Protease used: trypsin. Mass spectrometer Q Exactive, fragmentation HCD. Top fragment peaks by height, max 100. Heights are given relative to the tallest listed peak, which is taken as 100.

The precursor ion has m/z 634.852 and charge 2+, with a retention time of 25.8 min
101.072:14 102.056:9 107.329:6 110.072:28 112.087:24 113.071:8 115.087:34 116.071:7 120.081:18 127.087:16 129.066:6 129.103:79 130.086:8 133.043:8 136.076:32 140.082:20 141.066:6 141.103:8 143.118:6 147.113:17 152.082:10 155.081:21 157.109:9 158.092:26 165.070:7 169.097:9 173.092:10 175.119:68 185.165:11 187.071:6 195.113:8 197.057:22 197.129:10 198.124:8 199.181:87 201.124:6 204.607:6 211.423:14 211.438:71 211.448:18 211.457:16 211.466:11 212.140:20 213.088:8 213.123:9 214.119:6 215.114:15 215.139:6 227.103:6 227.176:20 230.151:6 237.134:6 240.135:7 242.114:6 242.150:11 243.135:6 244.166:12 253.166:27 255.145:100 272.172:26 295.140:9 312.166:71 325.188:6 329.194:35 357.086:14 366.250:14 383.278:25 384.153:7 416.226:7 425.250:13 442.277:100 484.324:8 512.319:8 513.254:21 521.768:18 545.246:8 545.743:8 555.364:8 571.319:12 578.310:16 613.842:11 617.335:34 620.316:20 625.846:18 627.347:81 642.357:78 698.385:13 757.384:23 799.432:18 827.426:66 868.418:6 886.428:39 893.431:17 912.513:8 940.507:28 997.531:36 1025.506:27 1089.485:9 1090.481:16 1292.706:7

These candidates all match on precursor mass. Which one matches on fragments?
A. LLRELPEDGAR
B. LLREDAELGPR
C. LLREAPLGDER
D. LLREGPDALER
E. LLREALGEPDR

(B)
Per candidate, the matched b and y ions number 8 for A, 18 for B, 8 for C, 8 for D and 8 for E.

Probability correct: 99%
Fragment assignments: 102.056: Imm-E; 112.087: Imm-R-NH3; 127.087: int GP-CO; 155.081: int GP; 157.109: y1-H2O; 158.092: y1-NH3; 175.119: y1; 187.071: int DA; 199.181: a2; 215.139: int EL-CO; 227.176: b2; 243.135: int EL; 255.145: y2-NH3; 272.172: y2; 312.166: y3-NH3; 329.194: y3; 366.250: b3-NH3; 383.278: b3; 425.250: y4-NH3; 442.277: y4; 484.324: a4; 512.319: b4; 513.254: y9-NH3^2; 521.768: y9^2; 571.319: y5; 578.310: y10^2; 625.846: precursor-H2O^2; 627.347: b5; 642.357: y6; 698.385: b6; 757.384: y7; 799.432: a7; 827.426: b7; 868.418: y8-H2O; 886.428: y8; 912.513: a8; 940.507: b8; 997.531: b9; 1025.506: y9-NH3